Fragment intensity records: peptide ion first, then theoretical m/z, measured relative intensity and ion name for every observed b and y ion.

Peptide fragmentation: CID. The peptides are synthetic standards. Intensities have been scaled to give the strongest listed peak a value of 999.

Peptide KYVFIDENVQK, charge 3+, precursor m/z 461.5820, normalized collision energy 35
147.113 150 y(1)
244.645 20 y(4) 2+
269.655 20 b(4) 2+
275.171 80 y(2)
292.166 40 b(2)
309.166 70 y(5) 2+
326.197 310 b(5) 2+
366.680 519 y(6) 2+
374.240 80 y(3)
383.710 170 b(6) 2+
391.234 140 b(3)
423.222 100 y(7) 2+
448.232 170 b(7) 2+
488.283 210 y(4)
496.756 110 y(8) 2+
505.253 100 b(8) 2+
538.302 999 b(4)
546.290 60 y(9) 2+
554.787 140 b(9) 2+
617.325 230 y(5)
618.817 689 b(10) 2+
627.822 50 y(10) 2+
651.386 390 b(5)
732.352 679 y(6)
766.413 90 b(6)
845.436 20 y(7)
895.456 10 b(7)
1009.499 20 b(8)
1108.567 30 b(9)

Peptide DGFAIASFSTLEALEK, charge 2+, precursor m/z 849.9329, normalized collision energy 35
276.155 60 y(2)
320.124 130 b(3)
389.239 120 y(3)
391.161 230 b(4)
460.277 210 y(4)
504.245 200 b(5)
575.282 170 b(6)
589.319 220 y(5)
662.314 120 b(7)
690.374 20 y(13) 2+
702.403 140 y(6)
763.909 20 y(14) 2+
792.419 80 y(15) 2+
803.451 220 y(7)
809.383 160 b(8)
890.483 699 y(8)
896.415 70 b(9)
997.463 20 b(10)
1037.551 390 y(9)
1110.547 60 b(11)
1124.583 739 y(10)
1195.620 999 y(11)
1239.589 120 b(12)
1308.705 190 y(12)
1310.626 80 b(13)
1379.742 60 y(13)
1423.710 80 b(14)
1552.753 60 b(15)

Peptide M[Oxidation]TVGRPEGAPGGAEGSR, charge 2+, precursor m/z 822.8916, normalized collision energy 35
730.348 500 y(8)
787.377 500 b(7)
858.406 999 y(10)
1084.502 999 y(12)
1326.611 500 b(14)

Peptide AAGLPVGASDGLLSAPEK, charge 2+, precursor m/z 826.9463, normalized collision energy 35
313.187 70 b(4)
373.208 130 y(3)
410.240 20 b(5)
444.245 100 y(4)
509.308 70 b(6)
531.277 100 y(5)
566.330 30 b(7)
637.367 60 b(8)
644.361 70 y(6)
670.856 959 y(14) 2+
727.398 60 y(15) 2+
755.909 40 y(16) 2+
757.445 10 y(7)
814.467 90 y(8)
839.426 30 b(10)
929.494 40 y(9)
1009.531 40 b(12)
1016.526 180 y(10)
1087.563 60 y(11)
1122.615 70 b(13)
1144.584 290 y(12)
1209.647 70 b(14)
1243.653 40 y(13)
1280.684 120 b(15)
1340.706 999 y(14)
1506.780 20 b(17)

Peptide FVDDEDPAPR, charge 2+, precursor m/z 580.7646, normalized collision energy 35
175.119 50 y(1)
247.144 160 b(2)
272.172 100 y(2)
343.209 30 y(3)
362.171 70 b(3)
440.262 669 y(4)
457.696 40 y(8) 2+
477.198 70 b(4)
507.230 110 y(9) 2+
555.289 350 y(5)
606.241 70 b(5)
684.331 160 y(6)
721.268 420 b(6)
799.358 150 y(7)
889.357 80 b(8)
914.385 999 y(8)
986.410 30 b(9)
1013.453 40 y(9)